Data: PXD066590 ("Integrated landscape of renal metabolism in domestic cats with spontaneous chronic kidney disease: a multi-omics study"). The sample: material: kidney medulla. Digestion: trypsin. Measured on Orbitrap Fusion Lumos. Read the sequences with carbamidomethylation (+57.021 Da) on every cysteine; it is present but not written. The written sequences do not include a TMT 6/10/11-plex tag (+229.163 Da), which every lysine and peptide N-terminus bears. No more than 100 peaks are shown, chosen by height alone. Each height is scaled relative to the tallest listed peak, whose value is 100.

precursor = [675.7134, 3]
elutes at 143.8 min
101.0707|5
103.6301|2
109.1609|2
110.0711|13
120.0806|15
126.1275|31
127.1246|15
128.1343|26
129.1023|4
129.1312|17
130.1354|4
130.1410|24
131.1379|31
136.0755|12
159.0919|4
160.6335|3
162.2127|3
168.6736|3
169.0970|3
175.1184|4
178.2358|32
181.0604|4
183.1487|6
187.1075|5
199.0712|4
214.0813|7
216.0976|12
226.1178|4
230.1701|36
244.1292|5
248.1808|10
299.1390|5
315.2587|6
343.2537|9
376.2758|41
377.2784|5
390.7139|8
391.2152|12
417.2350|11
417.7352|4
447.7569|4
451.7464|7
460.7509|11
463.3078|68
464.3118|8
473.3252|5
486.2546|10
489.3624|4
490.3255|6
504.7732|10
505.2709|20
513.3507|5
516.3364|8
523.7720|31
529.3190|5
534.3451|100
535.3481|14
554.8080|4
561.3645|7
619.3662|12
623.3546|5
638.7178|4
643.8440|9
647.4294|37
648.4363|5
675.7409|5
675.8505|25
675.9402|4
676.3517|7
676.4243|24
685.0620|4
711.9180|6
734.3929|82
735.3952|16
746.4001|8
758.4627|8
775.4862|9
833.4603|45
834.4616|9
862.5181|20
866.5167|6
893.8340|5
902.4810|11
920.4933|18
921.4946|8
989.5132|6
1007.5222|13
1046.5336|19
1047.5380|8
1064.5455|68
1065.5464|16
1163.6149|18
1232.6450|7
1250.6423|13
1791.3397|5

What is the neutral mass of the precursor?
2024.118 Da, the result of (m/z minus 1.00728) times 3.

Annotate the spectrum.
376.2758 [y1+] | 463.3078 [y2+] | 534.3451 [y3+] | 647.4294 [y4+] | 775.4862 [y5+] | 862.5181 [y6+] | 343.2537 [b1+] | 490.3255 [b2+] | 619.3662 [b3+] | 734.3929 [b4+] | 833.4603 [b5+] | 920.4933 [b6+] | 1007.5222 [b7+] | 1064.5455 [b8+] | 1163.6149 [b9+] | 1250.6423 [b10+] | 516.3364 [y3-H2O+] | 758.4627 [y5-NH3+] | 902.4810 [b6-H2O+] | 989.5132 [b7-H2O+] | 1046.5336 [b8-H2O+] | 1232.6450 [b10-H2O+] | 315.2587 [a1+] | 169.0970 [VS-H2O internal] | 187.1075 [VS internal] | 216.0976 [SQ internal] | 226.1178 [SGV-H2O internal] | 244.1292 [SGV internal] | 101.0707 [imm Q] | 120.0806 [imm F] | 230.1701 [tag ion] | 126.1275 [tag reporter] | 127.1246 [tag reporter] | 128.1343 [tag reporter] | 129.1312 [tag reporter] | 130.1354 [tag reporter] | 130.1410 [tag reporter] | 131.1379 [tag reporter] | 377.2784 [y1+ 13C] | 464.3118 [y2+ 13C] | 535.3481 [y3+ 13C] | 648.4363 [y4+ 13C] | 735.3952 [b4+ 13C] | 834.4616 [b5+ 13C] | 921.4946 [b6+ 13C] | 1047.5380 [b8-H2O+ 13C] | 1065.5464 [b8+ 13C]

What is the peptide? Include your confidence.
IFEDVSSGVSQLASK (prob. 99%)

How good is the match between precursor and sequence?
Compared with the calculated m/z (675.7138), the error amounts to -0.6 ppm.

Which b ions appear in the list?
b1, b2, b3, b4, b5, b6, b7, b8, b9 and b10.

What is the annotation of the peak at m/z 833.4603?
At m/z 833.4603: b5+, corresponding to the first 5 residues (IFEDV), charge 1+.

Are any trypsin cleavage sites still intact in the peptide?
None were missed.